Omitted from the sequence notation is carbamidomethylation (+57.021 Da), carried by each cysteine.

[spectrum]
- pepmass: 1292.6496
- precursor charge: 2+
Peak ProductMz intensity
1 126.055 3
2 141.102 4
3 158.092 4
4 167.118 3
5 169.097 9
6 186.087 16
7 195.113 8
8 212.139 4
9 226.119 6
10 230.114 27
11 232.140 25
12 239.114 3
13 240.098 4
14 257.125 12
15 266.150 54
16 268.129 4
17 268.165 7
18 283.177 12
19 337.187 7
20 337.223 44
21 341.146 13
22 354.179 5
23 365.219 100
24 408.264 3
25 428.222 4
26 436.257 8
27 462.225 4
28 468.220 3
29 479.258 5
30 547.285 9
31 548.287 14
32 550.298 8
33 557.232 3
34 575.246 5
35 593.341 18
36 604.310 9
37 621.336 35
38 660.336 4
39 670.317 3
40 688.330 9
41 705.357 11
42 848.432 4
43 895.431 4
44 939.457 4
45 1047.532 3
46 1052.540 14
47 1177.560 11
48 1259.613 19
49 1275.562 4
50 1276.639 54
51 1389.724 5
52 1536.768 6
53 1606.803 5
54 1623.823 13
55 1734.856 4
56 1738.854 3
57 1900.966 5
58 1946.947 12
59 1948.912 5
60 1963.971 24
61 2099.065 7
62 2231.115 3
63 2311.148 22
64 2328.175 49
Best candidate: NAAPPAVPQDSFIPQRPQNQPTPN
ID confidence: 98%
PTMs: none; Elemental formula: C113H174N34O36; Calculated monoisotopic mass: 2583.2830 Da; Intensity explained: 73%; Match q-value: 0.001; Protein match: 5'-3' exoribonuclease 1 (LOC118281725, A0A9R0F1X0); Position in protein: 1195-1218; Measured neutral mass: 2583.285 Da; Peptide ends: one end was not made by the enzyme; Order taken from the database: N1-A2, P5-V7, P8-Q9, S11-F12, P14-R16, P17-Q18, N19-T22, P23-N24
Explained peaks:
| m/z | ion |
|---|---|
| 230.114 | y2 |
| 670.317 | y6 |
| 895.431 | y8 |
| 1276.639 | y11 |
| 1389.724 | y12 |
| 1623.823 | y14 |
| 1738.854 | y15 |
| 1963.971 | y17 |
| 2231.115 | y20 |
| 2328.175 | y21 |
| 186.087 | b2 |
| 257.125 | b3 |
| 354.179 | b4 |
| 621.336 | b7 |
| 1259.613 | y11-NH3 |
| 1606.803 | y14-NH3 |
| 1946.947 | y17-NH3 |
| 2311.148 | y21-NH3 |
| 239.114 | b3-H2O |
| 240.098 | b3-NH3 |
| 604.310 | b7-NH3 |
| 1177.560 | b12-H2O |
| 158.092 | a2 |
| 593.341 | a7 |
| 141.102 | internal-AP-CO |
| 167.118 | internal-PP-CO |
| 169.097 | internal-AP |
| 195.113 | internal-PP |
| 226.119 | internal-PQ |
| 266.150 | internal-APP |
| 268.165 | internal-PAV |
| 337.187 | internal-AAPP |
| 341.146 | internal-PQD |
| 365.219 | internal-PPAV |
| 468.220 | internal-PQNQ |
| 575.246 | internal-PQDSF |
| 688.330 | internal-PQDSFI |

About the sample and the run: Species listed for the study: Spodoptera frugiperda and Trichoplusia ni. Sample conditions: strain: Sf21; material: cells; extract: tryptic peptides, high pH reversed-phase prefractionated; method: MaxQuant Andromeda peak list, HCD FTMS. Peptides were produced with trypsin as the protease. Multiply charged fragments may be listed at their singly charged m/z, since the data were charge-deconvoluted.